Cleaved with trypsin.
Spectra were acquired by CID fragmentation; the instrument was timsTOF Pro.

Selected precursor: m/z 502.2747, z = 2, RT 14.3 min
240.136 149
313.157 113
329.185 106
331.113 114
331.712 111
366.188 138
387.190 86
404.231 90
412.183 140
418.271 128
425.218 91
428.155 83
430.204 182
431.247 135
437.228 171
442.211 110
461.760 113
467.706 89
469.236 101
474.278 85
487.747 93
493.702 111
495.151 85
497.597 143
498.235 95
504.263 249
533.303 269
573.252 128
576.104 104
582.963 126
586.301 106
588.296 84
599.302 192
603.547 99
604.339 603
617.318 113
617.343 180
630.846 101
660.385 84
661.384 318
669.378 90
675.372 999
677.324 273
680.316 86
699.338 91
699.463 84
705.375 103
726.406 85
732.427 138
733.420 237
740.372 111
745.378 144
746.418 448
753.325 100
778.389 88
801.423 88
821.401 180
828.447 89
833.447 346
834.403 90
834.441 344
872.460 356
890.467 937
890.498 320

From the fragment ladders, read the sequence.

The precursor has m/z 502.2747 and charge 2+, which gives a neutral mass of 1002.535 Da.

y series (read from the C-terminus; start 19.018, water plus a proton):
y ion 418.271: +399.253 = a stretch that the mass alone does not identify
y ion 533.303: +115.032 = D
y ion 604.339: +71.036 = A
y ion 675.372: +71.033 = A
y ion 746.418: +71.046 = A
y ion 833.447: +87.029 = S
y ion 890.467: +57.020 = G
Step from the last y ion to MH+: 113.08 = L/I

Take a proton (1.007) as the start and read the b series from the N-terminus:
b ion 329.185: +328.178 = a stretch that the mass alone does not identify
b ion 586.301: +257.116 = a gap that could be A + W, or E + Q
Whole peptide (MH+, less water) minus the last b ion: 399.23 = a stretch that the mass alone does not identify

So far the sequence reads LGSAAAD[399.253], with masses in place of the unread parts. I and L are not distinguished.

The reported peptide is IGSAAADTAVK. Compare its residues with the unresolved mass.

The gap of 399.253 is TAVK, calculated 399.248.
Peptide mass: 1002.535 Da (calculated).

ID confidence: confident
Peak labels: 240.136 b3-H2O, 329.185 b4, 387.190 internal DTAV, 418.271 y4, 437.228 y10-NH3++, 533.303 y5, 586.301 b7, 604.339 y6, 675.372 y7, 740.372 b9-H2O, 746.418 y8, 833.447 y9, 872.460 y10-H2O, 890.467 y10